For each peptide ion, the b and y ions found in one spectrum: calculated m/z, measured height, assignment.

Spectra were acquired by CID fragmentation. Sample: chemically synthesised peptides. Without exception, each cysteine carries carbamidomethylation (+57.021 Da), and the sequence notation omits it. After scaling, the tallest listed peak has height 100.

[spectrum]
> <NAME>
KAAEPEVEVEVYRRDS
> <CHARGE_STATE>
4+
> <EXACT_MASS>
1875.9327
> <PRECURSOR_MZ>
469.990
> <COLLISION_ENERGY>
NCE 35
# mass I ion
136.0919 1 b3^2+
189.0926 1 y3^2+
200.1394 1 b2
200.6132 1 b4^2+
221.0768 1 y2
249.1396 4 b5^2+
267.1432 1 y4^2+
271.1765 2 b3
313.6609 32 b6^2+
341.8455 4 y8^3+
363.1951 26 b7^2+
377.1779 1 y3
384.8596 7 y9^3+
398.2090 5 y6^2+
400.2191 29 b4
417.8824 98 y10^3+
427.7163 16 b8^2+
460.8966 18 y11^3+
462.7303 12 y7^2+
477.2505 1 b9^2+
493.2476 27 y12^3+
497.2718 7 b5
512.2645 53 y8^2+
533.2791 1 y4
536.2618 2 y13^3+
541.7719 2 b10^2+
576.7858 100 y9^2+
583.6198 26 y15^3+
591.3040 17 b15^3+
591.3060 17 b11^2+
672.8377 1 b12^2+
690.8413 4 y11^2+
696.3423 1 y5
725.3828 7 b7
739.3677 2 y12^2+
795.4108 1 y6
839.4076 1 y14^2+
854.4254 1 b8
953.4938 1 b9

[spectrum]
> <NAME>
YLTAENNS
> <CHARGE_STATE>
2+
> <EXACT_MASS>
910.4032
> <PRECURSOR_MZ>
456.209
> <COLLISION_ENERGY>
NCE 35
# mass I ion
220.0928 11 y2
277.1547 7 b2
334.1357 28 y3
378.2024 100 b3
449.2395 38 b4
463.1783 13 y4
534.2155 1 y5
578.2820 27 b5
635.2631 4 y6
692.3250 7 b6
806.3679 34 b7

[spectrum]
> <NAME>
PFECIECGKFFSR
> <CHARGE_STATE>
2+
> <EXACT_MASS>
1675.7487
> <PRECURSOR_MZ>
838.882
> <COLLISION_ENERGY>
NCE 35
# mass I ion
245.1284 6 b2
262.1510 5 y2
371.2057 1 y6^2+
374.1711 25 b3
409.2194 18 y3
451.2211 2 y7^2+
534.2017 22 b4
556.2878 58 y4
561.2413 1 b9^2+
572.2844 3 y9^2+
634.7756 2 b10^2+
647.2858 11 b5
652.2997 28 y10^2+
684.3828 10 y5
708.3098 34 b11^2+
716.8210 58 y11^2+
741.4042 41 y6
751.8258 1 b12^2+
776.3284 19 b6
901.4349 73 y7
936.3590 7 b7
993.3805 3 b8
1030.4774 100 y8
1121.4755 18 b9
1143.5615 36 y9
1268.5438 10 b10
1303.5922 36 y10
1415.6123 11 b11
1432.6348 19 y11
1502.6443 5 b12
1579.7032 2 y12

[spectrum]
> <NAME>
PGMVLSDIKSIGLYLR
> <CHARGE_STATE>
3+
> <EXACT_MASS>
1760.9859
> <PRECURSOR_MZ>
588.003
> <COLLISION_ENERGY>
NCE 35
# mass I ion
175.1190 1 y1
226.1368 1 y3^2+
286.1220 11 b3
288.2030 3 y2
311.1896 2 y5^2+
385.1904 15 b4
411.2476 1 y7^2+
451.2664 7 y3
471.2599 3 b9^2+
475.2951 18 y8^2+
498.2745 13 b5
514.7759 4 b10^2+
531.8372 100 y9^2+
564.3504 7 y4
571.3179 18 b11^2+
599.8287 1 b12^2+
621.3719 36 y5
632.8666 21 y11^2+
656.3707 1 b13^2+
689.4086 56 y12^2+
700.3334 45 b7
734.4559 12 y6
737.9023 1 b14^2+
738.9429 43 y13^2+
794.4444 1 b15^2+
804.4631 45 y14^2+
813.4175 9 b8
821.4880 38 y7
832.9738 57 y15^2+
941.5125 6 b9
949.5829 3 y8
1028.5444 2 b10
1062.6670 1 y9
1141.6285 1 b11
1198.6500 1 b12
1264.7260 1 y11
1311.7341 1 b13
1377.8101 1 y12

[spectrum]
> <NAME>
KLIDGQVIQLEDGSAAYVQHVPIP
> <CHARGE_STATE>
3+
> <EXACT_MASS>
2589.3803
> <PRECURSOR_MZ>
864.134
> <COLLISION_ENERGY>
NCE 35
# mass I ion
264.1630 1 b5^2+
326.2074 4 y3
328.1923 1 b6^2+
355.2704 1 b3
395.2345 2 y7^2+
425.2758 1 y4
434.2686 1 b8^2+
470.2973 1 b4
498.2979 1 b9^2+
512.2847 3 y9^2+
527.3188 1 b5
562.3348 3 y5
591.3193 1 y11^2+
619.3611 1 b11^2+
619.8300 1 y12^2+
655.3774 2 b6
677.3435 2 y13^2+
690.3933 3 y6
705.3854 2 b13^2+
741.8648 3 y14^2+
748.9014 4 b14^2+
754.4457 3 b7
784.4199 10 b15^2+
789.4617 11 y7
798.4069 6 y15^2+
819.9385 13 b16^2+
867.5298 1 b8
901.4702 11 b17^2+
951.0044 7 b18^2+
952.5251 5 y8
968.5124 1 y18^2+
995.5884 1 b9
1015.0337 5 b19^2+
1023.5622 4 y9
1032.5416 1 y19^2+
1083.5631 12 b20^2+
1094.5994 2 y10
1108.6725 2 b10
1118.5659 2 y21^2+
1133.0973 90 b21^2+
1181.6237 2 b22^2+
1181.6313 2 y11
1231.6499 1 y23^2+
1238.1658 100 b23^2+
1238.6528 100 y12
1352.7421 1 b12
1353.6797 1 y13
1409.7634 1 b13
1482.7223 1 y14
1496.7955 1 b14
1567.8326 1 b15
1836.9491 1 y17

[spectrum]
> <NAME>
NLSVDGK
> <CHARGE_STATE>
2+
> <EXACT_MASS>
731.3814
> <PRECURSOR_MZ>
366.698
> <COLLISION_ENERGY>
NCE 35
# mass I ion
147.1128 1 y1
204.1343 9 y2
228.1343 37 b2
253.1345 1 y5^2+
309.6765 5 y6^2+
315.1663 5 b3
319.1612 11 y3
414.2347 1 b4
418.2296 13 y4
505.2617 100 y5
529.2617 7 b5
586.2831 1 b6
618.3457 3 y6

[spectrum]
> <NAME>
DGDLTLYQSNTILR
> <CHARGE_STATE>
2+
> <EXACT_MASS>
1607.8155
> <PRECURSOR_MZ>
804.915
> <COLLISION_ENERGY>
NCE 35
# mass I ion
288.0826 11 b3
288.2030 11 y2
401.1667 11 b4
401.2871 11 y3
416.2378 1 y7^2+
502.2144 16 b5
502.3347 16 y4
554.3115 1 y9^2+
604.8353 1 y10^2+
615.2985 16 b6
616.3777 19 y5
661.3774 4 y11^2+
703.4097 44 y6
718.8908 2 y12^2+
747.4016 2 y13^2+
778.3618 21 b7
831.4683 50 y7
906.4203 14 b8
993.4524 9 b9
994.5316 100 y8
1107.4952 42 b10
1107.6157 42 y9
1208.5430 29 b11
1208.6633 29 y10
1321.6271 5 b12
1321.7474 5 y11
1434.7111 7 b13
1436.7744 1 y12

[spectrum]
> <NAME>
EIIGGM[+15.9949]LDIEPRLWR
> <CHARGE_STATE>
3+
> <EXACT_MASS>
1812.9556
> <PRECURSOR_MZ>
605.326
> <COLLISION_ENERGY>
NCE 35
# mass I ion
175.1190 1 y1
181.1028 1 y2^2+
237.6448 1 y3^2+
243.1339 4 b2
315.6954 1 y4^2+
356.2180 1 b3
361.1983 1 y2
364.2217 7 y5^2+
413.2395 1 b4
428.7430 9 y6^2+
470.2609 1 b5
474.2823 1 y3
485.2851 9 y7^2+
542.7985 10 y8^2+
599.3406 13 y9^2+
617.2963 1 b6
630.3834 1 y4
670.8476 1 b12^2+
672.8583 8 y10^2+
701.3690 20 y11^2+
727.3896 1 b13^2+
727.4362 1 y5
729.8798 100 y12^2+
730.3804 100 b7
786.4218 39 y13^2+
820.4293 1 b14^2+
842.9638 1 y14^2+
845.4073 1 b8
856.4788 1 y6
958.4914 1 b9
969.5629 1 y7
1087.5339 1 b10
1340.6879 1 b12

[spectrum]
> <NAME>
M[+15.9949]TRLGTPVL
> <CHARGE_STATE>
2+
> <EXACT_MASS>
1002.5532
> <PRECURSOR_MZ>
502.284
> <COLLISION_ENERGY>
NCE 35
# mass I ion
231.1703 1 y2
249.0903 1 b2
288.1521 1 b5^2+
328.2231 41 y3
338.6760 1 b6^2+
378.2423 22 y7^2+
387.2024 28 b7^2+
405.1915 6 b3
429.2708 4 y4
436.7366 100 b8^2+
486.2922 1 y5
518.2755 3 b4
575.2970 3 b5
599.3763 3 y6
676.3447 57 b6
755.4774 2 y7
773.3975 1 b7
856.5251 1 y8
872.4658 12 b8

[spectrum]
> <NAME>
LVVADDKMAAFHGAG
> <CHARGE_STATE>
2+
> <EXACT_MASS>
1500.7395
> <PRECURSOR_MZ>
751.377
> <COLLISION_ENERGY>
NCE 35
# mass I ion
213.1598 4 b2
312.2282 8 b3
341.1568 14 y4
371.2107 1 b7^2+
381.1736 1 y8^2+
383.2653 4 b4
445.2211 1 y9^2+
472.2495 1 b9^2+
488.2252 11 y5
498.2922 6 b5
502.7346 4 y10^2+
559.2623 18 y6
560.2480 7 y11^2+
581.3022 1 b11^2+
595.7666 23 y12^2+
613.3192 10 b6
630.2994 18 y7
645.3008 100 y13^2+
649.8317 45 b12^2+
678.3425 44 b13^2+
694.8350 14 y14^2+
713.8610 58 b14^2+
741.4141 6 b7
761.3399 13 y8
872.4546 10 b8
889.4349 22 y9
943.4918 15 b9
1004.4619 20 y10
1014.5289 15 b10
1119.4888 21 y11
1161.5973 36 b11
1190.5259 27 y12
1289.5942 15 y13
1298.6561 2 b12
1388.6627 1 y14